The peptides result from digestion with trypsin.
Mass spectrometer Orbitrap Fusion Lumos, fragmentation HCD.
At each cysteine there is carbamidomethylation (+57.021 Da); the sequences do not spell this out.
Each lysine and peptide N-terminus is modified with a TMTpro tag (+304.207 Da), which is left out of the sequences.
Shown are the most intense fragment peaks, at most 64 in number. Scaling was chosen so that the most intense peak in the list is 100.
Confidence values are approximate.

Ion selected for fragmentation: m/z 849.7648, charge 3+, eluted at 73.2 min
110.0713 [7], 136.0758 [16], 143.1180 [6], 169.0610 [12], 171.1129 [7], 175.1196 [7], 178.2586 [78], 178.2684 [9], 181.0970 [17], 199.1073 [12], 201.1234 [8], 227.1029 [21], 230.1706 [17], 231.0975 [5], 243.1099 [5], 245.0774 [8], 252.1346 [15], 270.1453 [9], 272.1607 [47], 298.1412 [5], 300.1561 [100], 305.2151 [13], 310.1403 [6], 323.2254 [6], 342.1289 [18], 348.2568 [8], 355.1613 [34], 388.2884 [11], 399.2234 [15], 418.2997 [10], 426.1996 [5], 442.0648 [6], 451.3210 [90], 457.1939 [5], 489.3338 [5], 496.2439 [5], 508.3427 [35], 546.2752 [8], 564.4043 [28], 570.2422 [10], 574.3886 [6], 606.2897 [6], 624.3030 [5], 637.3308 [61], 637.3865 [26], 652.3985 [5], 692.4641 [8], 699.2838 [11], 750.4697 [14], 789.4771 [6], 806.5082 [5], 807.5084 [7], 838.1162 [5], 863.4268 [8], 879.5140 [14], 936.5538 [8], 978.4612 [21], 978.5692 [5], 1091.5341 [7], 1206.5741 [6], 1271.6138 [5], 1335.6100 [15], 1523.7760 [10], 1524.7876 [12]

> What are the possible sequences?
NAM(ox)PEDIDEYAVEIEGK (99%)

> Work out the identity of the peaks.
Y immonium = 136.0758, int. AVE = 300.1561, cleaved tag = 305.2151, int. PED = 342.1289, y1+ = 451.3210, y2+ = 508.3427, int. PEDID = 570.2422, b3+ = 637.3308, y3+ = 637.3865, int. PEDIDE = 699.2838, y4+ = 750.4697, b5+ = 863.4268, y5+ = 879.5140, b6+ = 978.4612, b7+ = 1091.5341, b8+ = 1206.5741, b9-CH4SO+ = 1271.6138, b9+ = 1335.6100

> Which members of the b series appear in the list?
b3, b5, b6, b7, b8 and b9.